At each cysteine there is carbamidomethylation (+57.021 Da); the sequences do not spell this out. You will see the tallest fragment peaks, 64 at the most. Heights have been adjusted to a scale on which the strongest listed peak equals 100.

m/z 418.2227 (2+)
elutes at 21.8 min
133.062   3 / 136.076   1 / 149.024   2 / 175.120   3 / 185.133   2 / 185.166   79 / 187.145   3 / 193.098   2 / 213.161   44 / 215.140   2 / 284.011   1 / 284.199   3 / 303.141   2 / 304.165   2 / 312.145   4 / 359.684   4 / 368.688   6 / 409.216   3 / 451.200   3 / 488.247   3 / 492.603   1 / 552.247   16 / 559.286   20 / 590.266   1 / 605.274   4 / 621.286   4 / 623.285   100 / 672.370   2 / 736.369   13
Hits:
1. VLATM(ox)ER [99%]
Theoretical neutral mass: 834.4269 Da
Precursor mass error: +4.7 ppm
Bond coverage: 6 of 6
Taxon: Homo sapiens
Precursor neutral mass: 834.431 Da
Fragment annotation: 175.120 is y1, 304.165 is y2, 451.200 is y3, 552.247 is y4, 623.285 is y5, 312.145 is y5^2+, 736.369 is y6, 368.688 is y6^2+, 213.161 is b2, 284.199 is b3, 488.247 is y4-64, 559.286 is y5-64, 605.274 is y5-18, 303.141 is y5-18^2+, 672.370 is y6-64, 359.684 is y6-18^2+, 185.166 is a2, 409.216 is p-18^2+

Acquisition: In terms of species, the sample is from Homo sapiens. The digestion used trypsin. Fragmentation | HCD.